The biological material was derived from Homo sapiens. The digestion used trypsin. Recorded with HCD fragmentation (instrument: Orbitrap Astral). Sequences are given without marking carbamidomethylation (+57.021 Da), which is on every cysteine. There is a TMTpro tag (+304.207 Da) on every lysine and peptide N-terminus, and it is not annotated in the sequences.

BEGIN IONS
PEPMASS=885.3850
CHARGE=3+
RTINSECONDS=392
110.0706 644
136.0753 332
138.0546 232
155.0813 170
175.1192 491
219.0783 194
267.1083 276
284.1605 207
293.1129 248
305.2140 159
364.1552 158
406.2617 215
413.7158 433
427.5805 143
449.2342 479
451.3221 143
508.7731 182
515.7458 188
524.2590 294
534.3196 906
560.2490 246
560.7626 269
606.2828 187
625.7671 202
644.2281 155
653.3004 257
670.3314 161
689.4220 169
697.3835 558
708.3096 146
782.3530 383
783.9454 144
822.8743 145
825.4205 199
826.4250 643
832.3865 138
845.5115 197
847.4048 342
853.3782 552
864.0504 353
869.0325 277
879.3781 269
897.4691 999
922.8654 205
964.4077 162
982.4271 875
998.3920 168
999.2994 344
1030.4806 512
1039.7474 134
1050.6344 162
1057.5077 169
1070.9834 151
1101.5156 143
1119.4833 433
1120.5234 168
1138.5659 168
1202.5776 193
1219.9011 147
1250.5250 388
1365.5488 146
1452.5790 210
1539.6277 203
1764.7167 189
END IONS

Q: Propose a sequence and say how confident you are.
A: TQYEAM[Oxidation]ASSN[Deamidated]MHEAEEWYR - confident, 99%

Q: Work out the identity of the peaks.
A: b5 at 897.4691; b2 at 534.3196; y7 at 982.4271; Imm-H at 110.0706; b4 at 826.4250; b3 at 697.3835; y6 at 853.3782; y1 at 175.1192; y8 at 1119.4833; y9 at 1250.5250; y5 at 782.3530; precursor-CH4SO³⁺ at 864.0504; Imm-Y at 136.0753; y3 at 524.2590; internal-HE at 267.1083; precursor-H2O³⁺ at 879.3781; y4 at 653.3004; internal-YE at 293.1129; y8²⁺ at 560.2490; b1 at 406.2617; y11 at 1452.5790; y12 at 1539.6277; y9²⁺ at 625.7671; internal-AM[Oxidation] at 219.0783; b8 at 1202.5776; y15-CH4SO at 1764.7167; b8-CH4SO at 1138.5659; y7-H2O at 964.4077; cleaved tag at 305.2140; y10 at 1365.5488